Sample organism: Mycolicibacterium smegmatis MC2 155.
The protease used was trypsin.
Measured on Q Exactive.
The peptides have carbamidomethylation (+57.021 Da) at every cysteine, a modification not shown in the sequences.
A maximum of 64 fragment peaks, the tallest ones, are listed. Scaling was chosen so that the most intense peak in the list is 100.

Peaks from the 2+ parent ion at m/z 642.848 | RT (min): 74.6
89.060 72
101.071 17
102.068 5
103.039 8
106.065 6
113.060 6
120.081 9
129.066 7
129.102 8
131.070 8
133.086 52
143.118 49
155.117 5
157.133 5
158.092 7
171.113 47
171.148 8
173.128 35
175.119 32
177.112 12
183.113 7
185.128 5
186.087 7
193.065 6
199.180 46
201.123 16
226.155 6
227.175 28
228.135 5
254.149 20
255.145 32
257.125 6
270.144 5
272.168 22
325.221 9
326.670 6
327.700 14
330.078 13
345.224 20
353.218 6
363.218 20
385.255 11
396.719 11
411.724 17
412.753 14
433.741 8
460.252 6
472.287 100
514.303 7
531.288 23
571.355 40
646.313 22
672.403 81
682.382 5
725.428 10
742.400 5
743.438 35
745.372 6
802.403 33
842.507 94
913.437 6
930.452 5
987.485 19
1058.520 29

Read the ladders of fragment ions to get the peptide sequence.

A precursor at m/z 642.848 with charge 2+ means a neutral mass of 1283.681 Da.

Starting from water plus a proton (19.018), the y series reads from the C-terminus:
y1 175.119: +156.101 = R
y3 345.224: +170.105 = possibly A + V, or G + L/I (order not shown)
y4 460.252: +115.028 = D
y5 531.288: +71.036 = A
y6 646.313: +115.025 = D
y(n) 802.403: +156.090 = possibly R, or G + V (order not shown)
y(n) 930.452: +128.049 = Q
y(n) 987.485: +57.033 = G
y(n) 1058.520: +71.035 = A
Whole peptide (MH+) minus the last y ion: 226.17 = possibly L/I + L/I

Partial sequence: (226.17 Da)AGQ(156.090 Da)DAD(170.105 Da)R.

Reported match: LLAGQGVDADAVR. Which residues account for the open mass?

LL accounts for the 226.17 gap (calc. 226.168).
GV accounts for the 156.090 gap (calc. 156.090).
AV accounts for the 170.105 gap (calc. 170.106).
Whole peptide: calculated 1283.683 Da, measured 1283.681.

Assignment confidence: very strong, 99%
Peak annotations: 101.071 = imm Q, 158.092 = y1-NH3, 175.119 = y1, 199.180 = a2, 227.175 = b2, 257.125 = int AGQ, 345.224 = y3, 460.252 = y4, 531.288 = y5, 646.313 = y6, 802.403 = y8, 913.437 = y9-NH3, 930.452 = y9, 987.485 = y10, 1058.520 = y11